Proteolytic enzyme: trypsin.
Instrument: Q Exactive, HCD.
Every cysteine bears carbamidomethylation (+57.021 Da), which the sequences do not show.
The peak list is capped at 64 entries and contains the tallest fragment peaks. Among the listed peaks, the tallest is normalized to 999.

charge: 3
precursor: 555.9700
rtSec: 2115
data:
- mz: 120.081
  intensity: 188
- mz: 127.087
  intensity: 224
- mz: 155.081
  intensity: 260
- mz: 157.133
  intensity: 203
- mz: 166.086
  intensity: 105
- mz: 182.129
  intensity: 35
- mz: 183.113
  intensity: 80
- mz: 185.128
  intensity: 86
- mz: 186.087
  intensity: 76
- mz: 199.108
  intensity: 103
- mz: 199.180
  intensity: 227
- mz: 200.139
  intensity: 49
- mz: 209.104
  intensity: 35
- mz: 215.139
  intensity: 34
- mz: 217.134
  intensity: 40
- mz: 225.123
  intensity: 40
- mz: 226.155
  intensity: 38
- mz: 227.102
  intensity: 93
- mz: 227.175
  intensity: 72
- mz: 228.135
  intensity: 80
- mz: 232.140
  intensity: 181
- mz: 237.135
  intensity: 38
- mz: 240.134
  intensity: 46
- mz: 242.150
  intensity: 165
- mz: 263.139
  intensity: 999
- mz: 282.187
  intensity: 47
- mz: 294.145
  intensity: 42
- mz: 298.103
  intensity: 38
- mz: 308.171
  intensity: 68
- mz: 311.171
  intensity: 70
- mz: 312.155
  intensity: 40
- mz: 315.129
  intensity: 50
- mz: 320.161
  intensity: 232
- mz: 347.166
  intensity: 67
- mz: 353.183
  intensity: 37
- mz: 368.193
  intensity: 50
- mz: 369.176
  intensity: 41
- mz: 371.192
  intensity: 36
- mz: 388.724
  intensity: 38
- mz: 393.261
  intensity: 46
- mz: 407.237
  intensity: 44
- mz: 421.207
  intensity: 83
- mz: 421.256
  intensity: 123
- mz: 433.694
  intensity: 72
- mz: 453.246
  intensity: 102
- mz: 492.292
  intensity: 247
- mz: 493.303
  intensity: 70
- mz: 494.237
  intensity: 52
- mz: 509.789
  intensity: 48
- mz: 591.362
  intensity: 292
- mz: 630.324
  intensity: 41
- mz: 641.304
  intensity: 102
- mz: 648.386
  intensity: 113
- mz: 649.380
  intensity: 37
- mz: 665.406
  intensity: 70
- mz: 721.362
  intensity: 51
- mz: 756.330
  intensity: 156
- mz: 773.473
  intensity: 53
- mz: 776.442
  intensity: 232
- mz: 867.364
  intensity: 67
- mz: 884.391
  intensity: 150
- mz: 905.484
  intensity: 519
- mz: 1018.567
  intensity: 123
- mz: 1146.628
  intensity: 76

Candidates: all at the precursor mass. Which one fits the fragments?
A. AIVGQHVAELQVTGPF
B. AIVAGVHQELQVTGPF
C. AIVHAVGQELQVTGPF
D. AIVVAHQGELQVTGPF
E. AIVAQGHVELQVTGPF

Option C: AIVHAVGQELQVTGPF.

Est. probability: 99%
Fragment assignments: 120.081: imm F, 127.087: internal GP-CO, 155.081: internal GP, 157.133: a2, 166.086: y1, 185.128: b2, 186.087: internal GQ, 200.139: internal QV-CO, 209.104: internal HA, 228.135: internal QV, 237.135: internal VH, 242.150: internal LQ, 263.139: y2, 308.171: internal VHA, 315.129: internal GQE, 320.161: y3, 353.183: internal QEL-H2O, 371.192: internal QEL, 388.724: b8^2, 393.261: a4, 407.237: internal VHAV, 421.207: y4, 421.256: b4, 453.246: b9^2, 492.292: b5, 509.789: b10^2, 591.362: b6, 630.324: y6-H2O, 648.386: b7, 776.442: b8, 905.484: b9, 1018.567: b10, 1146.628: b11